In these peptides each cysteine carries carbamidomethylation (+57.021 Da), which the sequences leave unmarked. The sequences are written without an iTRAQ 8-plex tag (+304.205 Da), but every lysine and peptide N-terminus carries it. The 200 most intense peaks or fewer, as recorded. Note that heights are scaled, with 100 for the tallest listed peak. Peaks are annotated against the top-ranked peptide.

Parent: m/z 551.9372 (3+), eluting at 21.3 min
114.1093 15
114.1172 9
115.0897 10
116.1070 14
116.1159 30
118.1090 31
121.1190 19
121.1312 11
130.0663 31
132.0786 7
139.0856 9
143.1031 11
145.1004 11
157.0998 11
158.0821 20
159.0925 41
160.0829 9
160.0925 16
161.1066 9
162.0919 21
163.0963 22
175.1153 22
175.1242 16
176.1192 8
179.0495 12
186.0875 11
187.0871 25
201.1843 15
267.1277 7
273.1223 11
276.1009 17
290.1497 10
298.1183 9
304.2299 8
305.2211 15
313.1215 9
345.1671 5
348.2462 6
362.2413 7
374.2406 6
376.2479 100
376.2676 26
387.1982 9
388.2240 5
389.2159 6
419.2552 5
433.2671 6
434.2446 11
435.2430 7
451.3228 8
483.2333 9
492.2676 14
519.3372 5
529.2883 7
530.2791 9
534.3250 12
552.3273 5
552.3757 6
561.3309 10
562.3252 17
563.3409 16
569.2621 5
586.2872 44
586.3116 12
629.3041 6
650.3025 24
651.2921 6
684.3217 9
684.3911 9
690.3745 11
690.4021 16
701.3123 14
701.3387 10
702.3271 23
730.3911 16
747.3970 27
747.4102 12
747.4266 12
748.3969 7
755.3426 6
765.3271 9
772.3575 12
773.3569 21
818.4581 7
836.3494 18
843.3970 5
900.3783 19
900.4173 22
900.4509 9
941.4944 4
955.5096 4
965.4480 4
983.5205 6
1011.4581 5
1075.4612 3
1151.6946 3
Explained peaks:
  290.1497 y(2)
  389.2159 y(3)
  650.3025 y(6)
  765.3271 y(7)
  836.3494 y(8)
  376.2479 b(1)
  562.3252 b(2)
  690.3745 b(3)
  747.4102 b(4)
  818.4581 b(5)
  273.1223 y(2)-NH3
  772.3575 y(8)-CH4SO
  843.3970 y(9)-CH4SO
  900.4173 y(10)-CH4SO
  1075.4612 y(11)-NH3
  730.3911 b(4)-NH3
  534.3250 a(2)
  159.0925 immonium W
  114.1093 reporter ion
  114.1172 reporter ion
  116.1070 reporter ion
  116.1159 reporter ion
  118.1090 reporter ion
  121.1190 reporter ion
Potential peptides:
#1 AWQGAADGGM[Oxidation]VDR (confidence 99%)
Elemental formula: C62[13C]7H108N21[15N]O23S
Precursor mass error: +0.9 ppm
Bonds covered: 9 of 12
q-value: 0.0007
Protein match: Scaffold attachment factor B (SAFB, A0ABI7ZQH9)
Residues: 970-982
Organism: Felis catus
Precursor neutral mass: 1652.790 Da

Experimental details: The sample was obtained from Felis catus. Proteins were digested with trypsin. Acquired on TripleTOF 5600.